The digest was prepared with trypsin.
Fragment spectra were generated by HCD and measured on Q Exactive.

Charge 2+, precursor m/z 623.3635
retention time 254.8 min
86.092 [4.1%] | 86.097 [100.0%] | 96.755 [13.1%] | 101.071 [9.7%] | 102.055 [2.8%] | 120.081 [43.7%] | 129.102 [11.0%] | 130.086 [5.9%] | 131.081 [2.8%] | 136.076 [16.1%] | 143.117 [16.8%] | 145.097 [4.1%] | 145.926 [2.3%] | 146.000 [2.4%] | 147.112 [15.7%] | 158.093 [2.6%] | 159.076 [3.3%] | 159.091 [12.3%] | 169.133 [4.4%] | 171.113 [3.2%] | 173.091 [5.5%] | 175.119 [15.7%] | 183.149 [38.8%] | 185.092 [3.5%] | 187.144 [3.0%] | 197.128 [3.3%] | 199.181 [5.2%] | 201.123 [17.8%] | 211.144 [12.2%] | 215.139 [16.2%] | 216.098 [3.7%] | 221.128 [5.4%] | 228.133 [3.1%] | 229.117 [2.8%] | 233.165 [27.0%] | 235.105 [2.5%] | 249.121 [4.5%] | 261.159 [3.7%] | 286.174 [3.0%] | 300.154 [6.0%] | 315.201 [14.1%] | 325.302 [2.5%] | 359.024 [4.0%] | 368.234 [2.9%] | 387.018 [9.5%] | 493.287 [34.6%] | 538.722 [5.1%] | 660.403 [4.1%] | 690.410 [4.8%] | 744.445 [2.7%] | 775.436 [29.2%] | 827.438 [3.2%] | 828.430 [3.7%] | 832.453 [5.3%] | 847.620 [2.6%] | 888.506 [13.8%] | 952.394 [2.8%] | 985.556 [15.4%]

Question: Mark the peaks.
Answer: imm. L/I at 86.097, imm. F at 120.081, y1-NH3 at 158.093, y1 at 175.119, int PI-CO at 183.149, int ID-CO at 201.123, int PI at 211.144, int ID at 229.117, a2 at 233.165, b2 at 261.159, int SVV at 286.174, y9^2+ at 493.287, y6 at 660.403, y7 at 775.436, y8 at 888.506

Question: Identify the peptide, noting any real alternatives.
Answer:
#1 LFPIDTSVVVR - 98%

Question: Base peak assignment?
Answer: The peak at m/z 86.097 is assigned to imm. L/I, which represents the immonium ion of leucine or isoleucine.

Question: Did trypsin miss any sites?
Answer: There are none.